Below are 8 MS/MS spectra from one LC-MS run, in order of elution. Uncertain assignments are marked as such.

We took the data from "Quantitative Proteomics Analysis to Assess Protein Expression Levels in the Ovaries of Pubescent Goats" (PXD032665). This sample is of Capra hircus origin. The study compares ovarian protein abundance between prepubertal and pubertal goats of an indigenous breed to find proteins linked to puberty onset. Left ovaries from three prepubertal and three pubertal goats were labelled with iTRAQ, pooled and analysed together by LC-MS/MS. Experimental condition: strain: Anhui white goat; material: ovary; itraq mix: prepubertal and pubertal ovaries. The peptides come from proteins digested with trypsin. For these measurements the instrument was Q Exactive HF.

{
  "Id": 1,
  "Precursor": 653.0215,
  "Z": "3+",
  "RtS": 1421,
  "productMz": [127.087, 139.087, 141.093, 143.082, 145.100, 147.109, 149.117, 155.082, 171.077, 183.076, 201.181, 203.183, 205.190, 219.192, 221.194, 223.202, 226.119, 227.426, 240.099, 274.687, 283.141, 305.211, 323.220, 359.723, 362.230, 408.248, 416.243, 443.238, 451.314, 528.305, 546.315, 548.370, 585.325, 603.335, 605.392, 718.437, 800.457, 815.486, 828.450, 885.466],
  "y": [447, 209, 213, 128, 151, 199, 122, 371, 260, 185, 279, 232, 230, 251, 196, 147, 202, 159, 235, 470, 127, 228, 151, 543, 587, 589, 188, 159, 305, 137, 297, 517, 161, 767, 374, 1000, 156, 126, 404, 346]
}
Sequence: [+304.2054]-GPSGPQGP[+15.9949]SGPP[+15.9949]GPK[+304.2054]
How sure: 70%
Peaks accounted for: 718.437: y4 | 603.335: b4 | 408.248: y5 2+ | 362.230: b1 | 359.723: y4 2+ | 548.370: y2 | 274.687: y2 2+ | 127.087: int(GP-CO) | 828.450: b6 | 605.392: y3 | 155.082: int(GP) | 885.466: b7 | 451.314: y1 | 546.315: b3 | 171.077: int(GP[+15.9949]) | 305.211: tag ion | 226.119: int(PQ) | 585.325: b4-H2O | 528.305: b3-H2O | 143.082: int(GP[+15.9949]-CO) | 815.486: y5

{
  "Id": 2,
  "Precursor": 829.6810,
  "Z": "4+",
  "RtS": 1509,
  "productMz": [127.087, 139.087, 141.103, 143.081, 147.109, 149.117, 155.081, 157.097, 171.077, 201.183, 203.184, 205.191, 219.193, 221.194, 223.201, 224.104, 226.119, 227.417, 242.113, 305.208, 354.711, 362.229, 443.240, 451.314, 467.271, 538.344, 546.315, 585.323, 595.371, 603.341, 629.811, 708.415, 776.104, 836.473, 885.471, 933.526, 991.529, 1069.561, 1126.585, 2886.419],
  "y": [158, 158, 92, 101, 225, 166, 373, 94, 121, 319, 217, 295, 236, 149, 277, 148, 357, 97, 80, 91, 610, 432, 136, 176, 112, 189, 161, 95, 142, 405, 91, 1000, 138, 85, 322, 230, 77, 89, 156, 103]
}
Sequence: [+304.2054]-GPSGPQGPSGPP[+15.9949]GP[+15.9949]K[+304.2054]GNSGEPGAP[+15.9949]GSK[+304.2054]
How sure: 15%
Competing matches: [+304.2054]-GPSGPQGPSGP[+15.9949]P[+15.9949]GPK[+304.2054]GNSGEPGAP[+15.9949]GSK[+304.2054] [15%]
The fragments leave the site open.
Peaks accounted for for the first candidate: 708.415: y4 | 354.711: y4 2+ | 362.229: b1 | 603.341: b4 | 155.081: int(GP) | 226.119: int(PQ) | 885.471: b7 | 933.526: y7 | 538.344: y2 | 451.314: y1 | 546.315: b3 | 127.087: int(GP-CO) | 1126.585: b10 | 224.104: int(PSG-H2O) | 595.371: y3 | 171.077: int(P[+15.9949]G) | 467.271: y7 2+ | 143.081: int(P[+15.9949]G-CO) | 585.323: b4-H2O | 305.208: tag ion | 1069.561: b9 | 836.473: y6 | 242.113: int(PSG)

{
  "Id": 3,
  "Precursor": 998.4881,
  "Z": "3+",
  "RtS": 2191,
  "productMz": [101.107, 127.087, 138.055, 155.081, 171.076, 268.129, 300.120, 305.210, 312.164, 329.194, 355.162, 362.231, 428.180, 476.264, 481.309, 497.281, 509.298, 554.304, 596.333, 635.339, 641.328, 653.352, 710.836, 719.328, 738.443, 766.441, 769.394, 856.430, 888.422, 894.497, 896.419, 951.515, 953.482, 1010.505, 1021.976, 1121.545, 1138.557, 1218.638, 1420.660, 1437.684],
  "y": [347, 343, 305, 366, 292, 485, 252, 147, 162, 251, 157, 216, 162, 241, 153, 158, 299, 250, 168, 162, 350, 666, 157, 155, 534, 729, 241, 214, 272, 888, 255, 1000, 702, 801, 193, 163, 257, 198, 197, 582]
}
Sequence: [+304.2054]-GFSGLQGPP[+15.9949]GPPGSP[+15.9949]GEQGPSGASGPAGPR
How sure: 60%
Peaks accounted for: 951.515: b7 | 894.497: b6 | 1010.505: y12 | 766.441: b5 | 953.482: y11 | 653.352: b4 | 1437.684: y16 | 738.443: a5 | 268.129: int(GPP[+15.9949]) | 155.081: int(GP) | 641.328: y7 | 127.087: int(GP-CO) | 509.298: b2 | 171.076: int(P[+15.9949]G) | 888.422: y20 2+ | 1138.557: y13 | 300.120: int(P[+15.9949]GE) | 329.194: y3 | 554.304: y6 | 769.394: y9 | 362.231: b1 | 856.430: y10 | 1218.638: b10 | 1420.660: y16-NH3 | 1021.976: y23 2+ | 596.333: b3 | 1121.545: y13-NH3 | 428.180: int(P[+15.9949]GEQ) | 312.164: y3-NH3 | 635.339: b4-H2O | 497.281: y5 | 710.836: y16-NH3 2+ | 355.162: int(PGSP[+15.9949]) | 719.328: y16 2+ | 481.309: a2 | 305.210: tag ion

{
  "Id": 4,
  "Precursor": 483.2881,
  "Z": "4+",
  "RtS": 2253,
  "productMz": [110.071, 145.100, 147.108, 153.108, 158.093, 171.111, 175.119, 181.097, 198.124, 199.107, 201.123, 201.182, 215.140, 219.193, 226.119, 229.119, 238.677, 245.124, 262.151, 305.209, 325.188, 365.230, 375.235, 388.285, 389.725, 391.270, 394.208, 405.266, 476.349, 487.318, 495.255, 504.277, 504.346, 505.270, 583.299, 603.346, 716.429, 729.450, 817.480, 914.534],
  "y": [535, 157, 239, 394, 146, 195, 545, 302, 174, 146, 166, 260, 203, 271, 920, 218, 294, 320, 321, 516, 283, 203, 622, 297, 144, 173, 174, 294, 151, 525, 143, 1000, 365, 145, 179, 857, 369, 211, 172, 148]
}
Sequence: [+304.2054]-KAPQVSTPTLVEISR
How sure: 90%
Competing matches: K[+304.2054]APQVSTPTLVEISR [10%]
The fragments leave the site open.
Peaks accounted for for the first candidate: 504.277: y4 | 226.119: int(PQ) | 603.346: y5 | 375.235: y3 | 175.119: y1 | 487.318: b2-NH3 | 716.429: y6 | 504.346: b2 | 262.151: y2 | 245.124: y2-NH3 | 181.097: int(TP-H2O) | 325.188: int(PQV) | 229.119: int(VE) | 729.450: b4 | 215.140: int(TL) | 365.230: b4 2+ | 171.111: int(TP-CO) | 198.124: int(PQ-CO) | 817.480: y7 | 201.123: int(IS) | 476.349: a2 | 914.534: y8 | 199.107: int(TP) | 158.093: y1-NH3

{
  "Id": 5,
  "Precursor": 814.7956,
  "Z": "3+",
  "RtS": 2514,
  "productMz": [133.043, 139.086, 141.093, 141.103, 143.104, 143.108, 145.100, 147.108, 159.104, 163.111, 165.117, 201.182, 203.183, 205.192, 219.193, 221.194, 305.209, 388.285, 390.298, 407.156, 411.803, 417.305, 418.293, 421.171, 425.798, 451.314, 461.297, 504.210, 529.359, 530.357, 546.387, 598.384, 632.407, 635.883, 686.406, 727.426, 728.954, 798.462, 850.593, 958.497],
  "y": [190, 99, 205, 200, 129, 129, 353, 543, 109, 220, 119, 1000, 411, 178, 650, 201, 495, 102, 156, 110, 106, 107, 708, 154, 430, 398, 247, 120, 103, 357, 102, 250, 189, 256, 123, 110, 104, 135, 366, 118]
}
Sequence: [+304.2054]-LK[+304.2054]PEPD[-18.0106]TLC[+57.0215]AEFK[+304.2054]
How sure: 50%
Competing matches: [+304.2054]-LK[+304.2054]PE[-18.0106]PDTLC[+57.0215]AEFK[+304.2054] [30%]; [+304.2054]-LK[+304.2054]PEPDT[-18.0106]LC[+57.0215]AEFK[+304.2054] [5%]
The fragments leave the site open.
Peaks accounted for for the first candidate: 418.293: b1 | 305.209: tag ion | 425.798: b2 2+ | 451.314: y1 | 850.593: b2 | 635.883: b6 2+ | 598.384: y2 | 133.043: Imm-C(cam) | 390.298: a1 | 421.171: int(PEPD[-18.0106]) | 798.462: y4 | 686.406: b7 2+ | 958.497: y5 | 727.426: y3

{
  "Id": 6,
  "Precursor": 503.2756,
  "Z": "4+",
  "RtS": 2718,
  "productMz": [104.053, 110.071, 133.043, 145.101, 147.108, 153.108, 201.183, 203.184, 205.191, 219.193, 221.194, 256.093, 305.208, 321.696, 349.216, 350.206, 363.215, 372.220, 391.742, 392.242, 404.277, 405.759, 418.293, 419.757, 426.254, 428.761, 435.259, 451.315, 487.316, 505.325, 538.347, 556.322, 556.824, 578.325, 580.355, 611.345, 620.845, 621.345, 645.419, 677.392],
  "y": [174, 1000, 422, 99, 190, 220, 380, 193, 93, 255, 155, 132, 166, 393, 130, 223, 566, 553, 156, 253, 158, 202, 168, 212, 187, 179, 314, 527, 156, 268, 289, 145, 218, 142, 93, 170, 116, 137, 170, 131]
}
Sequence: no confident match

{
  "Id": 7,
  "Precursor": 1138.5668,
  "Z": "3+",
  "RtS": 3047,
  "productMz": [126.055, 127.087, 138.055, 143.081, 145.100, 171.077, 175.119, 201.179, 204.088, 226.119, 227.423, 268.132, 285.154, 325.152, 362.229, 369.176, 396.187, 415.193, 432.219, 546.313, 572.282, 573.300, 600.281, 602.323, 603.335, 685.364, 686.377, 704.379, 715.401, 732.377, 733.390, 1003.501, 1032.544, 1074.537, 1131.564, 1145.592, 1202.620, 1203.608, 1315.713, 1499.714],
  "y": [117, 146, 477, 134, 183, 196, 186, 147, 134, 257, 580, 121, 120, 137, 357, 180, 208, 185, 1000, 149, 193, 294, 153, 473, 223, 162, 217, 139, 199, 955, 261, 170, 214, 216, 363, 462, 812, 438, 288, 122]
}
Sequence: [+304.2054]-GPSGEP[+15.9949]GTAGPP[+15.9949]GTP[+15.9949]GPQGFLGP[+15.9949]P[+15.9949]GFLGLP[+15.9949]GSR
How sure: 65%
Peaks accounted for: 432.219: y4 | 732.377: b5 | 1202.620: y12 | 602.323: y6 | 1145.592: y11 | 1131.564: b10 | 362.229: b1 | 573.300: y11 2+ | 1315.713: y13 | 226.119: int(PQ) | 603.335: b4 | 1074.537: b9 | 1032.544: y10 | 396.187: int(P[+15.9949]GPQ) | 715.401: y7 | 171.077: int(P[+15.9949]G) | 175.119: y1 | 415.193: y4-NH3 | 369.176: int(PP[+15.9949]GT) | 1003.501: b8 | 546.313: b3 | 325.152: int(GPP[+15.9949]G) | 143.081: int(P[+15.9949]G-CO) | 1499.714: b14

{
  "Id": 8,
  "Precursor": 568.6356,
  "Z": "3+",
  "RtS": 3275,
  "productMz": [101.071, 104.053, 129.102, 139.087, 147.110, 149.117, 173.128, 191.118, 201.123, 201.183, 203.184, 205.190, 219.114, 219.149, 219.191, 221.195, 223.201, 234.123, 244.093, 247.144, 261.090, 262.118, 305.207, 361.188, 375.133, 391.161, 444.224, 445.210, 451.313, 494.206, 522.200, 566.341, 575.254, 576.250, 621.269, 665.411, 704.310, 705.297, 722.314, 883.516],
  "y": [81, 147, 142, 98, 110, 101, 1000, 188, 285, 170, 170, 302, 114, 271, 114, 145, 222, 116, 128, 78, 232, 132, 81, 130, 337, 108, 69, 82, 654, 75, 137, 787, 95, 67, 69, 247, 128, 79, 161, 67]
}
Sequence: TVMENFVAFVDK[+304.2054]
How sure: 99%
Peaks accounted for: 173.128: a2 | 566.341: y2 | 451.313: y1 | 375.133: int(MEN) | 201.123: b2 | 219.149: int(FV-CO) | 665.411: y3 | 261.090: int(ME) | 191.118: int(AF-CO) | 722.314: b6 | 104.053: Imm-M | 522.200: int(MENF) | 262.118: int(NF) | 361.188: int(NFV) | 244.093: int(EN) | 704.310: b6-H2O | 234.123: int(NF-CO) | 219.114: int(AF) | 391.161: int(ENF) | 575.254: b5 | 705.297: b6-NH3 | 247.144: int(FV) | 883.516: y5